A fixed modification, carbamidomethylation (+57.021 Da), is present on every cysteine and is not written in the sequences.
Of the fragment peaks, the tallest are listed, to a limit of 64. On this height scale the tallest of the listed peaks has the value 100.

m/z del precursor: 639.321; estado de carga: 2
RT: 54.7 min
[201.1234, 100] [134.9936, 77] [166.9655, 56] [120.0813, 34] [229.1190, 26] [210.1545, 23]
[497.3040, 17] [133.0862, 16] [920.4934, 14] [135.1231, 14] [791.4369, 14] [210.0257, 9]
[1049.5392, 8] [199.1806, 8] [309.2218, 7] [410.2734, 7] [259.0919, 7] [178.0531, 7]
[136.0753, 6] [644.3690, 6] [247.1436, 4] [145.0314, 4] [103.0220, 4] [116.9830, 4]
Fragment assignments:
y2: 210.1545
y3: 309.2218
y4: 410.2734
y5: 497.3040
y6: 644.3690
y7: 791.4369
y8: 920.4934
y9: 1049.5392
b2: 229.1190
y1-H2O: 135.1231
a2: 201.1234
EE internal: 259.0919
immonium F: 120.0813
Top hit: DLEEFFSTVGK[Label:13C(6)], probability 99%
Formula: C52[13C]6H86N12O20
Residues whose order the peaks leave open: D1-L2, G10-K11

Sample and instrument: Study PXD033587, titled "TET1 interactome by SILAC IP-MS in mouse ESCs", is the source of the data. The material is from Mus musculus. Sample details: material: embryonic stem cells; silac mix: Tet1 FLAG IP (light) vs empty vector IP (heavy). The sample was digested using trypsin. Tandem mass spectra were obtained on LTQ Orbitrap Velos by means of HCD fragmentation.